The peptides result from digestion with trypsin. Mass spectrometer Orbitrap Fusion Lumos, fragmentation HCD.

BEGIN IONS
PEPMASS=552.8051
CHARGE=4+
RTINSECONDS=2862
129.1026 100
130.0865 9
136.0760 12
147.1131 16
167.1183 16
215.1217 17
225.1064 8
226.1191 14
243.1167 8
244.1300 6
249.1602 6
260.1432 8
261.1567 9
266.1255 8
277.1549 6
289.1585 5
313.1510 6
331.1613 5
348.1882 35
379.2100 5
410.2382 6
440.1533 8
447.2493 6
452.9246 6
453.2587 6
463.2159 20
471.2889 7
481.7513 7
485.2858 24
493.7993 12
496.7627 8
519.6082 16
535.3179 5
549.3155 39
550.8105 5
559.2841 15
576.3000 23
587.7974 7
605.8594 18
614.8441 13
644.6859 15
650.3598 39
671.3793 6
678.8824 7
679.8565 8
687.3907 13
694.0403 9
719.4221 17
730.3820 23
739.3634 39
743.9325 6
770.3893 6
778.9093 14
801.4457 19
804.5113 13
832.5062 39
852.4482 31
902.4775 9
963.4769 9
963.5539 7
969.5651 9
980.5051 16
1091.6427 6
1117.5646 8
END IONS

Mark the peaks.
129.1026  y1-H2O
739.3634  y6
650.3598  y17^3+
348.1882  y3
852.4482  y7
576.3000  y5
463.2159  y4
980.5051  y8
147.1131  y1
559.2841  y9^2+
136.0760  imm. Y
694.0403  y18^3+
261.1567  y2
963.4769  y8-NH3
130.0865  y1-NH3
243.1167  b2-NH3
266.1255  int(HQ)
1117.5646  y9
260.1432  b2
678.8824  b12^2+
481.7513  y8-H2O^2+
249.1602  int(LY-CO)
244.1300  y2-NH3
1091.6427  b10
453.2587  b12^3+ isotope
452.9246  b12^3+
410.2382  b11^3+
277.1549  int(LY)
379.2100  int(IHQ)
331.1613  y3-NH3

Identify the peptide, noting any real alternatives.
KMPPRVPTAIHQLYLDSNK [high, 99%]

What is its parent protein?
Prolargin (PRELP, P51888), residues 235 to 253.